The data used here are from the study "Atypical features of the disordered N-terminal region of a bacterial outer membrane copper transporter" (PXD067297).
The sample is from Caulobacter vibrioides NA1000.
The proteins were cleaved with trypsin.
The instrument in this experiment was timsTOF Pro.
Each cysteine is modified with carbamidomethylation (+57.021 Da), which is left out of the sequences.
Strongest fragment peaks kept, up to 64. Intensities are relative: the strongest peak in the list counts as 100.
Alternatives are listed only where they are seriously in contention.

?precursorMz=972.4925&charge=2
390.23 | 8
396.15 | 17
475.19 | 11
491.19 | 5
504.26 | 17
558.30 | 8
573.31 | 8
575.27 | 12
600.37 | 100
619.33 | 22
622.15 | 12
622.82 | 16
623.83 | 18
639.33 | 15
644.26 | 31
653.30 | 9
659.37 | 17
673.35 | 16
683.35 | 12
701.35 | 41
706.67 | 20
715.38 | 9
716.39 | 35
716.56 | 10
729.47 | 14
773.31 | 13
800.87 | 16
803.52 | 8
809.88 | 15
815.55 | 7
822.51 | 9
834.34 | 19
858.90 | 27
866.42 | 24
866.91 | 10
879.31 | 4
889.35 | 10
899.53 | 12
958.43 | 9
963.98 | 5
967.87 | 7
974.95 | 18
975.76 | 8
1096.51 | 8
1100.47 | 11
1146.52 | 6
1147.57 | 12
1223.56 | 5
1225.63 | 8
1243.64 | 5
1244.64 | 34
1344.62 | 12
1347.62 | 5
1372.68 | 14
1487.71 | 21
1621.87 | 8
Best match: VILMDEPCSALDPIATAK
Confidence: 99%
Calculated monoisotopic mass: 1942.9744 Da
Precursor error: -2.0 ppm
Explained intensity: 35%
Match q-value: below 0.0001
Protein match: Phosphate import ATP-binding protein PstB (pstB, B8GYG4)
Residues: 191-208
Peptide ends: one end was not made by the enzyme
Ion assignments: y4 = 390.23, y6 = 600.37, y9 = 899.53, y12 = 1243.64, y13 = 1372.68, y14 = 1487.71, y15++ = 809.88, y16++ = 866.42, b6 = 701.35, b8 = 958.43, b12 = 1344.62, y12-H2O = 1225.63, y15-H2O++ = 800.87, b6-H2O = 683.35, p-NH3++ = 963.98